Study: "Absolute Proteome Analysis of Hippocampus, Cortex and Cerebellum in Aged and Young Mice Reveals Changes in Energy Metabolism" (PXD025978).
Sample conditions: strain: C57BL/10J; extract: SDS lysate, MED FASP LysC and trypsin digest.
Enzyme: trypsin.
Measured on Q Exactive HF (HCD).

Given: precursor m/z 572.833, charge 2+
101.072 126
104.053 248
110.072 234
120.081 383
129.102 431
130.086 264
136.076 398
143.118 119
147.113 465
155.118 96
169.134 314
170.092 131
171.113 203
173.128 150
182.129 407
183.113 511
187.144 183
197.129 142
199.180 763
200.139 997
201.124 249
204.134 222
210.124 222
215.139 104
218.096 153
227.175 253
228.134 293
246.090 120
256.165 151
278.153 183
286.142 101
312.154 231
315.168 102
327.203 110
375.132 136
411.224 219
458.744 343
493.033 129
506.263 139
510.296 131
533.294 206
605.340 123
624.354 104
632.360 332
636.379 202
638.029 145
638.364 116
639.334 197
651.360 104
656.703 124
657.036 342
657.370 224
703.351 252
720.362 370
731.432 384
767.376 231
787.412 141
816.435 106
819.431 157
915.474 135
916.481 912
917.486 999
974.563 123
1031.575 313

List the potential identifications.
LGGSVVVSLEGK (prob. 99%)

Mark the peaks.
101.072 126 unassigned
104.053 248 unassigned
110.072 234 unassigned
120.081 383 unassigned
129.102 431 y1-H2O
130.086 264 y1-NH3
136.076 398 unassigned
143.118 119 a2
147.113 465 y1
155.118 96 unassigned
169.134 314 unassigned
170.092 131 unassigned
171.113 203 b2
173.128 150 unassigned
182.129 407 unassigned
183.113 511 unassigned
187.144 183 unassigned
197.129 142 unassigned
199.180 763 unassigned
200.139 997 a3
201.124 249 unassigned
204.134 222 y2
210.124 222 b3-H2O
215.139 104 unassigned
218.096 153 unassigned
227.175 253 unassigned
228.134 293 b3
246.090 120 unassigned
256.165 151 unassigned
278.153 183 unassigned
286.142 101 unassigned
312.154 231 unassigned
315.168 102 b4
327.203 110 unassigned
375.132 136 unassigned
411.224 219 unassigned
458.744 343 unassigned
493.033 129 unassigned
506.263 139 unassigned
510.296 131 unassigned
533.294 206 y5
605.340 123 unassigned
624.354 104 unassigned
632.360 332 y6
636.379 202 unassigned
638.029 145 unassigned
638.364 116 unassigned
639.334 197 unassigned
651.360 104 unassigned
656.703 124 unassigned
657.036 342 unassigned
657.370 224 unassigned
703.351 252 unassigned
720.362 370 unassigned
731.432 384 y7
767.376 231 unassigned
787.412 141 unassigned
816.435 106 unassigned
819.431 157 unassigned
915.474 135 unassigned
916.481 912 unassigned
917.486 999 unassigned
974.563 123 unassigned
1031.575 313 y11

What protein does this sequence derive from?
Cofilin-2 (Cfl2, P45591), residues 153 to 164.

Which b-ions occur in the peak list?
b2, b3 and b4.